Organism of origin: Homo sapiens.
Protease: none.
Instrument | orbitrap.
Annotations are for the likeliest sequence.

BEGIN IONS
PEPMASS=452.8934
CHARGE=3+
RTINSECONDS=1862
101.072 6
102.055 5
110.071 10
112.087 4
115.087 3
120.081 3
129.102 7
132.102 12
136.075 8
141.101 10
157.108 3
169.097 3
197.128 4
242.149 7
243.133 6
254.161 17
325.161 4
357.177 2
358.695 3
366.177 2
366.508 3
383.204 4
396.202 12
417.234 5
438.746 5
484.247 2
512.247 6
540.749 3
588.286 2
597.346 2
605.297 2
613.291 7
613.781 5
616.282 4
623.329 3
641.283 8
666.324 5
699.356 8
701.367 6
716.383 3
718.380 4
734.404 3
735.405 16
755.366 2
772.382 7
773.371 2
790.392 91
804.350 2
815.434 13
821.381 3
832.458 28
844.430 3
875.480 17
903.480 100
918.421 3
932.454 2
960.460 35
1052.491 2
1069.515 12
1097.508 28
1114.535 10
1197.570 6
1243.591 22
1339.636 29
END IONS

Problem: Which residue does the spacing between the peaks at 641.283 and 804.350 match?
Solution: The gap equals 163.067 and corresponds to tyrosine (Y), which has a residue mass of 163.063.

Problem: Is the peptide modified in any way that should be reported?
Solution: No modifications to list.

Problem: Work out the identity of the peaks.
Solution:
- 132.102: y1
- 716.383: y5
- 358.695: y5(2+)
- 254.161: b2
- 383.204: b3
- 512.247: b4
- 641.283: b5
- 804.350: b6
- 960.460: b7
- 1097.508: b8
- 613.291: b9(2+)
- 242.149: y2-H2O
- 243.133: y2-NH3
- 699.356: y5-NH3
- 366.177: b3-NH3
- 540.749: b8-NH3(2+)
- 484.247: a4
- 932.454: a7
- 1069.515: a8
- 101.072: Q immonium
- 102.055: E immonium
- 110.071: H immonium
- 112.087: R-NH3 immonium
- 136.075: Y immonium

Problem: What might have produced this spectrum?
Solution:
#1 RPEEEYRHQL (confidence 99%)

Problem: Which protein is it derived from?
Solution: ATP-binding cassette sub-family F member 3 (ABCF3, Q9NUQ8), residues 585 to 594.

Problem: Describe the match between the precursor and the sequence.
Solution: The computed m/z is 452.8933; the error is therefore +0.1 ppm.

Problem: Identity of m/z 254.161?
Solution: At m/z 254.161 the ion is b2, which denotes the first 2 residues (RP), charge 1+.